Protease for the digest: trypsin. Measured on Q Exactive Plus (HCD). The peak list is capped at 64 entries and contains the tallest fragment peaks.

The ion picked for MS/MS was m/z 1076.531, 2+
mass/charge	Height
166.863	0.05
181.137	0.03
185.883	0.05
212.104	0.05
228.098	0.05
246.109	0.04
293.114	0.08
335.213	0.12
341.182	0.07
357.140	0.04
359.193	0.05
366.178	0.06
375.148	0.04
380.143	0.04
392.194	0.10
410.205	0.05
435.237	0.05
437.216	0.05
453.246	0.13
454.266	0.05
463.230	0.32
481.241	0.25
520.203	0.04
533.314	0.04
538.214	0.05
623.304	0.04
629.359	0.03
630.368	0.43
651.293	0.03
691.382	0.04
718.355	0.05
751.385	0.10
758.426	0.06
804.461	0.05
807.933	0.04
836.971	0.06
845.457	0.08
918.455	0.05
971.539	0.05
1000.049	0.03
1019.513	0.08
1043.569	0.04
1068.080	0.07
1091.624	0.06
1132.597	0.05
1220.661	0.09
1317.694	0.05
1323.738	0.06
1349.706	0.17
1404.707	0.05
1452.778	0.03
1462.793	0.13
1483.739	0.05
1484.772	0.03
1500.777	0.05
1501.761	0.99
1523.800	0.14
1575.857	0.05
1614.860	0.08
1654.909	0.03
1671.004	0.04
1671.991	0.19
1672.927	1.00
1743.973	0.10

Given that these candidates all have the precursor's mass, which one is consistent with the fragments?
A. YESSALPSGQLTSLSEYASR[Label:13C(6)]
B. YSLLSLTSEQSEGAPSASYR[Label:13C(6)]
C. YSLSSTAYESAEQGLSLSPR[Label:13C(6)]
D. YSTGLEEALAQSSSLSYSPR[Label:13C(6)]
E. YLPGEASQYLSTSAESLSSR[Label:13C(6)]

A fits best. b and y ions matched in the spectrum: 15 for A, 1 for B, 1 for C, 4 for D and 2 for E.

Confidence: 0.99
Peak annotations: 181.14 -> y1+; 228.10 -> internal SSA-H2O; 246.11 -> internal SSA; 293.11 -> b2+; 359.19 -> internal SSAL; 380.14 -> b3+; 520.20 -> b5-H2O+; 538.21 -> b5+; 623.30 -> a6+; 651.29 -> b6+; 718.36 -> y6+; 751.39 -> y14++; 807.93 -> y15++; 918.46 -> y8+; 1019.51 -> y9+; 1132.60 -> y10+; 1317.69 -> y12+; 1404.71 -> y13+; 1483.74 -> y14-H2O+; 1501.76 -> y14+; 1614.86 -> y15+